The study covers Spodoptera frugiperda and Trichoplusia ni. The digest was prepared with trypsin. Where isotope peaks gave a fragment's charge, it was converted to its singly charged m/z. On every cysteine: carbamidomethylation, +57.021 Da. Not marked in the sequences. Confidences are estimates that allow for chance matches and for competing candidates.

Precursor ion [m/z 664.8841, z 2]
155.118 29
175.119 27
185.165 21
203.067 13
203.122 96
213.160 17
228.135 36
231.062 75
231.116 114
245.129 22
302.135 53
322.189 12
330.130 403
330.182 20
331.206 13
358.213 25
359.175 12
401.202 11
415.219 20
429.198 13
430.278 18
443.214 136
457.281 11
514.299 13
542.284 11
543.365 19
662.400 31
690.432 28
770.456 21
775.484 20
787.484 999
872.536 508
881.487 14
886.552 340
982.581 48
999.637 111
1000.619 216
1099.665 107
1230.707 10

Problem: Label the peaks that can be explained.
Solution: 175.119 y1 | 331.206 y3 | 430.278 y4 | 543.365 y5 | 690.432 y6 | 787.484 y7 | 886.552 y8 | 999.637 y9 | 231.062 b2 | 330.130 b3 | 443.214 b4 | 542.284 b5 | 770.456 y7-NH3 | 881.487 b8-H2O | 203.067 a2 | 302.135 a3 | 415.219 a4 | 185.165 VI-CO internal | 213.160 VI internal | 245.129 PF internal | 358.213 PFI internal | 457.281 IVPF internal

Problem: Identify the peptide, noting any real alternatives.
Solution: DDVIVPFIVGVR
Reliability: firm
Not ruled out: none in contention

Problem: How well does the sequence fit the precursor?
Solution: By calculation the m/z is 664.8823, which means an error of +2.8 ppm.

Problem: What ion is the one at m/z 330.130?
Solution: The ion at m/z 330.130 is b3, corresponding to the first 3 residues (DDV), charge 1+.